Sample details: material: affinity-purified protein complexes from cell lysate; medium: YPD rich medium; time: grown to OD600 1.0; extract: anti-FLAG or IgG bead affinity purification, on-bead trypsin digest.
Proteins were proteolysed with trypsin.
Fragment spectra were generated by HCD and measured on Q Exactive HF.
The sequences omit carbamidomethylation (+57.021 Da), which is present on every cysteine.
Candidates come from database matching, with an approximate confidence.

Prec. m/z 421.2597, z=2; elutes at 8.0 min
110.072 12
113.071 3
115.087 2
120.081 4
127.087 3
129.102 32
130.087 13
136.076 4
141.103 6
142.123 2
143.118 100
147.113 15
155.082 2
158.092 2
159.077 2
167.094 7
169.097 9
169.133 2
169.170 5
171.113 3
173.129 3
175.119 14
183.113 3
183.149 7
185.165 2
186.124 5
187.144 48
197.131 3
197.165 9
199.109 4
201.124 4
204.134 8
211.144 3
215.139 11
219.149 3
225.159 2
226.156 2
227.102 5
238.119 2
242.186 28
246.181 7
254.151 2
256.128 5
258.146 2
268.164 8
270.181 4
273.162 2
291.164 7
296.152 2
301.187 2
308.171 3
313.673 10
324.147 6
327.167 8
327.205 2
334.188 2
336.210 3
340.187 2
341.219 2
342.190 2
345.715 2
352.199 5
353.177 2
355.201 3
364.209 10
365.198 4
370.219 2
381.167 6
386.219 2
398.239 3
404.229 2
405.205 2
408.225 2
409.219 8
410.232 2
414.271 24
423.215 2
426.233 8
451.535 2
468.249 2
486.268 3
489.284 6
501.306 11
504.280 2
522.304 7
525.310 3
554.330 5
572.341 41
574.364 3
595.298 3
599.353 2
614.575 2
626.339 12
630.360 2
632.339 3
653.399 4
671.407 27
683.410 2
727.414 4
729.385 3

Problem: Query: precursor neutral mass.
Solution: Take the m/z, subtract 1.00728, multiply what remains by 2, and you get 840.505 Da.

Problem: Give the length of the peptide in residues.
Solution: Peptide length = 9 residues.

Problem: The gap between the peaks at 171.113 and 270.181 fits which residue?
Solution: Peak-to-peak difference 99.068; matches valine (V), residue mass 99.068.

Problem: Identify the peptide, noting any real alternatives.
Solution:
  GIVASPAVK	near certain

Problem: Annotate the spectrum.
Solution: y1-H2O = 129.102, y1-NH3 = 130.087, internal PA-CO = 141.103, a2 = 143.118, y1 = 147.113, internal AS = 159.077, internal PA = 169.097, b2 = 171.113, internal ASP-H2O = 238.119, a3 = 242.186, y2 = 246.181, internal ASP = 256.128, internal VAS = 258.146, internal PAV = 268.164, b3 = 270.181, internal ASPA = 327.167, y7-H2O 2+ = 327.205, y7 2+ = 336.210, b4 = 341.219, internal VASP = 355.201, y4 = 414.271, y5 = 501.306, y6-H2O = 554.330, y6 = 572.341, y7-H2O = 653.399, y7 = 671.407